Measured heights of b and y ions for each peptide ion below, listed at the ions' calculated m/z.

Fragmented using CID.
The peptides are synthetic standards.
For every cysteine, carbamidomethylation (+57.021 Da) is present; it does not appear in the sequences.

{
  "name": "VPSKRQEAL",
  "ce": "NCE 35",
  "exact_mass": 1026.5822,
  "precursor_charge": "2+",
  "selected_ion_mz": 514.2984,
  "msms": {"197.128": [3, "b2"],"203.139": [1, "y2"],"284.160": [1, "b3"],"348.711": [1, "b6^2+"],"372.722": [1, "y6^2+"],"412.255": [1, "b4"],"413.233": [5, "b7^2+"],"416.238": [9, "y7^2+"],"448.751": [16, "b8^2+"],"460.240": [1, "y4"],"464.764": [100, "y8^2+"],"568.357": [1, "b5"],"616.341": [4, "y5"],"696.415": [1, "b6"],"744.436": [3, "y6"],"825.458": [1, "b7"],"831.468": [13, "y7"],"896.495": [1, "b8"],"928.521": [3, "y8"]}
}

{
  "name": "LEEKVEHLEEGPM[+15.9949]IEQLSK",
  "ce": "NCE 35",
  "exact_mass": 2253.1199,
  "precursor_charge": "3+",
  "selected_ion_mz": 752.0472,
  "msms": {"234.145": [13, "y2"],"238.147": [1, "y4^2+"],"243.134": [23, "b2"],"250.639": [1, "b4^2+"],"300.174": [1, "b5^2+"],"347.229": [14, "y3"],"359.211": [2, "y6^2+"],"372.177": [14, "b3"],"433.224": [26, "b7^2+"],"475.287": [44, "y4"],"481.255": [77, "y8^2+"],"489.766": [19, "b8^2+"],"500.271": [8, "b4"],"509.766": [28, "y9^2+"],"554.288": [71, "b9^2+"],"574.287": [16, "y10^2+"],"599.340": [14, "b5"],"604.330": [54, "y5"],"618.809": [85, "b10^2+"],"638.808": [21, "y11^2+"],"647.320": [82, "b11^2+"],"695.350": [34, "y12^2+"],"695.846": [34, "b12^2+"],"717.414": [44, "y6"],"728.383": [29, "b6"],"763.880": [19, "y13^2+"],"769.364": [19, "b13^2+"],"825.906": [27, "b14^2+"],"828.401": [15, "y14^2+"],"864.450": [16, "y7"],"865.441": [98, "b7"],"877.935": [33, "y15^2+"],"890.427": [19, "b15^2+"],"941.983": [41, "y16^2+"],"954.456": [48, "b16^2+"],"961.502": [65, "y8"],"978.525": [36, "b8"],"1006.504": [100, "y17^2+"],"1010.998": [36, "b17^2+"],"1018.524": [99, "y9"],"1054.514": [28, "b18^2+"],"1071.025": [13, "y18^2+"],"1107.568": [28, "b9"],"1147.566": [56, "y10"],"1236.611": [29, "b10"],"1276.609": [34, "y11"],"1293.632": [30, "b11"],"1389.693": [7, "y12"],"1390.685": [5, "b12"],"1526.752": [1, "y13"],"1537.720": [1, "b13"],"1650.804": [1, "b14"],"1655.795": [1, "y14"],"1779.847": [1, "b15"]}
}

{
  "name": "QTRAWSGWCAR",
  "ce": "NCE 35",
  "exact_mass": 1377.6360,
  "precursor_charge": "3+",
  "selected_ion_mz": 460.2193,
  "msms": {"175.119": [5, "y1"],"203.597": [3, "y3^2+"],"229.130": [2, "b4^2+"],"230.114": [1, "b2"],"246.156": [16, "y2"],"296.637": [32, "y4^2+"],"322.169": [6, "b5^2+"],"325.147": [31, "y5^2+"],"365.685": [13, "b6^2+"],"368.663": [21, "y6^2+"],"386.215": [5, "b3"],"394.196": [9, "b7^2+"],"406.187": [100, "y3"],"487.236": [13, "b8^2+"],"497.222": [2, "y8^2+"],"567.251": [6, "b9^2+"],"575.272": [16, "y9^2+"],"592.266": [51, "y4"],"602.769": [3, "b10^2+"],"643.331": [10, "b5"],"649.287": [47, "y5"],"730.363": [8, "b6"],"736.320": [19, "y6"],"787.385": [7, "b7"],"922.399": [1, "y7"],"973.464": [1, "b8"],"993.436": [1, "y8"]}
}

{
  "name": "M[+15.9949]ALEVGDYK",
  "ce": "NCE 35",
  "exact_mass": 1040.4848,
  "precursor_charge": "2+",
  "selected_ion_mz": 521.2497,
  "msms": {"147.113": [1, "y1"],"219.080": [40, "b2"],"291.150": [1, "y5^2+"],"310.176": [52, "y2"],"332.164": [43, "b3"],"412.213": [4, "y7^2+"],"425.203": [4, "y3"],"461.206": [31, "b4"],"482.225": [52, "y4"],"560.275": [18, "b5"],"581.293": [48, "y5"],"617.296": [3, "b6"],"710.336": [100, "y6"],"732.323": [37, "b7"],"823.420": [79, "y7"],"894.457": [11, "y8"],"895.387": [9, "b8"]}
}

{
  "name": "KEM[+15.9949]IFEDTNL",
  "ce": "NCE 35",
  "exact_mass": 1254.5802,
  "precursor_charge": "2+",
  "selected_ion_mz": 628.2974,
  "msms": {"246.145": [4, "y2"],"258.145": [1, "b2"],"333.170": [1, "b5^2+"],"347.193": [2, "y3"],"397.691": [1, "b6^2+"],"405.180": [2, "b3"],"455.205": [1, "b7^2+"],"462.219": [7, "y4"],"505.729": [14, "b8^2+"],"518.264": [12, "b4"],"562.750": [100, "b9^2+"],"591.262": [7, "y5"],"665.333": [11, "b5"],"738.330": [8, "y6"],"794.375": [15, "b6"],"851.415": [2, "y7"],"909.402": [5, "b7"],"998.450": [1, "y8"],"1010.450": [13, "b8"],"1124.493": [3, "b9"],"1127.493": [6, "y9"]}
}

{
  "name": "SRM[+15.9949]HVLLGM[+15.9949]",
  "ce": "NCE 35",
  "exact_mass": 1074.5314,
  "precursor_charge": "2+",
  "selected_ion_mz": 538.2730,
  "msms": {"166.053": [23, "y1"],"223.075": [68, "y2"],"244.140": [3, "b2"],"314.155": [15, "b5^2+"],"336.159": [51, "y3"],"343.189": [1, "y6^2+"],"370.697": [51, "b6^2+"],"391.176": [5, "b3"],"416.706": [1, "y7^2+"],"427.239": [95, "b7^2+"],"449.243": [59, "y4"],"455.750": [73, "b8^2+"],"528.235": [23, "b4"],"548.311": [10, "y5"],"627.303": [92, "b5"],"685.370": [5, "y6"],"740.387": [100, "b6"],"832.406": [4, "y7"],"853.471": [93, "b7"],"910.493": [32, "b8"],"988.507": [1, "y8"]}
}